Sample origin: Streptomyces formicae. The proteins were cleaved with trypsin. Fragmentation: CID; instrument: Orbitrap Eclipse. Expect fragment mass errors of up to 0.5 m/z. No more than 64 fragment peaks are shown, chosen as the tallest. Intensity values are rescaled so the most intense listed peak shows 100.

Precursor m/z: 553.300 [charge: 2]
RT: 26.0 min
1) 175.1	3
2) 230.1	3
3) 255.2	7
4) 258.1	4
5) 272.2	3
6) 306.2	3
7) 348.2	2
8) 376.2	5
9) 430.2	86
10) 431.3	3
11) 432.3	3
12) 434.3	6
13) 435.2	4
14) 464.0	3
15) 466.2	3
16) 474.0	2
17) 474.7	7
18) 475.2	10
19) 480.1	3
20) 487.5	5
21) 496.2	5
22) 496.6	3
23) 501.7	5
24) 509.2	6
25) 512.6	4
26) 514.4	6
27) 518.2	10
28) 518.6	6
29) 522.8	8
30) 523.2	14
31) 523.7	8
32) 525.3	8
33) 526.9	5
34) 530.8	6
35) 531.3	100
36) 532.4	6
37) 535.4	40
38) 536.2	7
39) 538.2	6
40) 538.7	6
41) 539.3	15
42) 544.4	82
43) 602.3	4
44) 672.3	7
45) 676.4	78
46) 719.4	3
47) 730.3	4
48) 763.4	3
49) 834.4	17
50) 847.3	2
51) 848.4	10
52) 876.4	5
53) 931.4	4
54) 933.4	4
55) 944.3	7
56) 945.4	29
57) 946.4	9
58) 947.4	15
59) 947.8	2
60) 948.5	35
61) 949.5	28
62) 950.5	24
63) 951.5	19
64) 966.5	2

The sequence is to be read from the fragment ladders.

With a charge of 2+, the precursor at m/z 553.300 amounts to 1104.585 Da as a neutral molecule.

y series | from C-terminus | start H2O + H+ (19.018):
y1 175.1: +156.1 = R
y2 272.2: +97.1 = P
y4 430.2: +158.0 = tentatively A + S, or G + T, order unknown
y6 602.3: +172.1 = tentatively A + T, or D + G, order unknown
y7 730.3: +128.0 = Q
Remaining mass between the last y ion and MH+: 375.3 = A with the terminal +304.21

b ions in order from the N-terminus, measured from a proton (1.007):
b1 376.2: +375.2 = A with the terminal +304.21
b? 676.4: +300.2 = tentatively H + Y, or N + W, order unknown
b? 763.4: +87.0 = S
b? 834.4: +71.0 = A
b? 931.4: +97.0 = P
Gap between the last b ion and the whole peptide (MH+, less water): 156.2 = R

Partial sequence: [+304.2071]-AQ<172.1>SAPR.

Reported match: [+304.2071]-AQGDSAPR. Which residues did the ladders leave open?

The gap of 172.1 is GD, calculated 172.048.
The peptide's calculated mass is 1104.585 Da.

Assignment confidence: near certain, 99%
Fragment annotation: [(175.1, "y1"), (255.2, "y2-NH3"), (272.2, "y2"), (348.2, "a1"), (376.2, "b1"), (430.2, "y4"), (431.3, "y4 13C"), (544.4, "parent-H2O++"), (602.3, "y6"), (676.4, "b4"), (730.3, "y7"), (763.4, "b5"), (834.4, "b6"), (931.4, "b7")]